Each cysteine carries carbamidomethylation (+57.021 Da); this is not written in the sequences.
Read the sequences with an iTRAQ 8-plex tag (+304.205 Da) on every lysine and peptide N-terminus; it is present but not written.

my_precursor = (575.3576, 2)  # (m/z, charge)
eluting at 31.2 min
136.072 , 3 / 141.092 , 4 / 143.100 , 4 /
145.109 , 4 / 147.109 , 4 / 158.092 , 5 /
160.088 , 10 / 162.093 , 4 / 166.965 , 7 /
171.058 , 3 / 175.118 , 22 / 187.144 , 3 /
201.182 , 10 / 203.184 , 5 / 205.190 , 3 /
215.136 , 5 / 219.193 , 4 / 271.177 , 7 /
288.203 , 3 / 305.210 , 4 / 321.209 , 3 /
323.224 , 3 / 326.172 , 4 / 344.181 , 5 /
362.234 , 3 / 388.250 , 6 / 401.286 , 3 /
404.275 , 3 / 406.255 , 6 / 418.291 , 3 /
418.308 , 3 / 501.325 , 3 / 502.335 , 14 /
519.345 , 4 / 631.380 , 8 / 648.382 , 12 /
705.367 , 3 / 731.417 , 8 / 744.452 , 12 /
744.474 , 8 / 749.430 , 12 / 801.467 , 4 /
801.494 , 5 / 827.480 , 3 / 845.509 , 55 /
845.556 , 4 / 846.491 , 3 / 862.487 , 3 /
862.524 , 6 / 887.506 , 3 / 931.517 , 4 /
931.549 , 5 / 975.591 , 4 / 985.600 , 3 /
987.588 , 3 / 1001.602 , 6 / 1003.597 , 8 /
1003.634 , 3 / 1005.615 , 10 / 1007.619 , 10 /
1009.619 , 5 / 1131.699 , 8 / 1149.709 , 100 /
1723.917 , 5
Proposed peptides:
1. TLETLIR (0.65)
2. TLETLLR (0.35)
Observed mass: 1148.701 Da
Annotation for the first candidate:
- y1-NH3, 158.09
- y1, 175.12
- y2-NH3, 271.18
- y2, 288.20
- whole tag, 305.21
- LET-H2O internal, 326.17
- LET internal, 344.18
- y3, 401.29
- b1, 406.26
- b2-H2O, 501.33
- y4, 502.34
- b2, 519.35
- y5, 631.38
- b3, 648.38
- b4-H2O, 731.42
- y6, 744.45
- b4, 749.43
- b5, 862.52
- b6, 975.59
- precursor, 1149.71

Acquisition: The sample is from Mus musculus. Experimental condition: material: cultured fibroblast cells; time: 24 h treatment; medium: DMEM with 10% fetal bovine serum; mixed in run: normal NIH-3T3 and Ras-transformed NIH-3T3 cells treated with vehicle (DMSO), geldanamycin, PU-H71 or pochoxime A. The proteins had been digested by trypsin. Instrument of acquisition: TripleTOF 5600.